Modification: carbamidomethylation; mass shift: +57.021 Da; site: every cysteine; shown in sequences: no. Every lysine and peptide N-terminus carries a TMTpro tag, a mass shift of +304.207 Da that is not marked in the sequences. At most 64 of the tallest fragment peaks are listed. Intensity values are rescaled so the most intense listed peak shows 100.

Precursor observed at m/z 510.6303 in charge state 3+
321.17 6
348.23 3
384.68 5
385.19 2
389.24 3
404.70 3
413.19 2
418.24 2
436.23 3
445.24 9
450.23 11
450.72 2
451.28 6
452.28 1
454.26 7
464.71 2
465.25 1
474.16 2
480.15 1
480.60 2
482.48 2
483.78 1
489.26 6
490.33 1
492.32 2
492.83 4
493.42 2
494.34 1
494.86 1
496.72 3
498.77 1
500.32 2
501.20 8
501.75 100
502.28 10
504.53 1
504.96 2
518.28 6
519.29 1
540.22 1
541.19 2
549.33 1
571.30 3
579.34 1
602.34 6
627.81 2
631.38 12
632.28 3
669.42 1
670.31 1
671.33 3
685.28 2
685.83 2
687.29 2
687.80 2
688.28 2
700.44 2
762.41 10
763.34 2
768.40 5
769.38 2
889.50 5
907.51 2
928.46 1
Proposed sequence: LALCHLELTR (confident, 99%)
PTMs: only the fixed ones | Elemental formula: C61[13C]7H117N17[15N]2O18S | Error: -1.9 ppm | Share of listed intensity explained: 29% | Bonds covered: 6 of 9 | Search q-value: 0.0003 | Measured neutral mass: 1528.869 Da | Residues whose order the peaks leave open: L1-A2, L8-R10
Peak assignments: y6 2+ 384.68, y3 389.24, b5 2+ 450.23, y7 2+ 464.71, b2 489.26, b2 iso1 490.33, y4-NH3 501.20, y4 518.28, y4 iso1 519.29, b7 2+ 571.30, b3 602.34, y5 631.38, y5 iso1 632.28, b4 762.41, b4 iso1 763.34, y6 768.40, y6 iso1 769.38

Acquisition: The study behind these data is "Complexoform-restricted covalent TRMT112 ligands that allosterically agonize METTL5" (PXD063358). In terms of species, the sample is from Homo sapiens. The sample: strain: Ramos; material: cells; extract: streptavidin enrichment of probe-labelled proteins (protein-directed ABPP); method: TMT multiplex, MS3, Orbitrap; multiplexed conditions: DMSO or competitors FWG-1A, FWG-1B, FWG-2A, FWG-2B (50 µM, 3 h) followed by alkyne probes FWG-3A, FWG-3B, FWG-4A, FWG-4B (10 µM, 1 h); fraction: 09. Protease used: trypsin. Fragmentation: CID. The fragment scans are low resolution (about ±0.5 m/z).